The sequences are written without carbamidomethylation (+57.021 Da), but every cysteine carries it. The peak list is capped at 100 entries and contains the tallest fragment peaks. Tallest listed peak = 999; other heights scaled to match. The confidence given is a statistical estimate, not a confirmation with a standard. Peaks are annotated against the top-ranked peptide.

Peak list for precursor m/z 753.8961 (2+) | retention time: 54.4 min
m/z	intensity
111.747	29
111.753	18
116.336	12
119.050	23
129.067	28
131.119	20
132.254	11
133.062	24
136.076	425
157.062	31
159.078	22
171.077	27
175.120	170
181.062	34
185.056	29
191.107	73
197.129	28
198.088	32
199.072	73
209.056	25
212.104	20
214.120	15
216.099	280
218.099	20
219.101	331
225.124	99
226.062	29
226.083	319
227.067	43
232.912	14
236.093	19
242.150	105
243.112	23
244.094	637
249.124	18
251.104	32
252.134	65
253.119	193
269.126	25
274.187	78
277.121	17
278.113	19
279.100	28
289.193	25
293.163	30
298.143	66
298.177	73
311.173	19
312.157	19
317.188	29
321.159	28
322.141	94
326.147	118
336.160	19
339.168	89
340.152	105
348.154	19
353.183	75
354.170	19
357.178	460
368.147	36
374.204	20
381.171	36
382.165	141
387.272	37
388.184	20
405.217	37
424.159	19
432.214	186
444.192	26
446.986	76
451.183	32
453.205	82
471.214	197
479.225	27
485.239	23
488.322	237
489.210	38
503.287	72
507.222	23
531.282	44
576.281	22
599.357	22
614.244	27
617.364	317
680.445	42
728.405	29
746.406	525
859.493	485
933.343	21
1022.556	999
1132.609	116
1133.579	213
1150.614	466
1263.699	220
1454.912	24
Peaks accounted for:
ion	m/z
immonium Y	136.076
y1	175.120
a2	216.099
b2-18	226.083
b2-17	227.067
int(QL)	242.150
b2	244.094
y2	274.187
b3-18	339.168
b3-17	340.152
b3	357.178
y3	387.272
int(LQY)	405.217
b4	485.239
y4	488.322
y5-18	599.357
y5	617.364
y6	746.406
y7	859.493
y8	1022.556
y9-18	1132.609
y9-17	1133.579
y9	1150.614
y10	1263.699
Leading candidate: N[+0.9840]QLQYLEETLVR
ID confidence: tentative, 60%
Other candidates: NQ[+0.9840]LQYLEETLVR (tentative, 40%)
Protein match: Outer dynein arm-docking complex subunit 3 (ODAD3, A5D8V7); Protein's organism: Homo sapiens

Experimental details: Taxon: Homo sapiens. The protease used was trypsin. These are HCD spectra.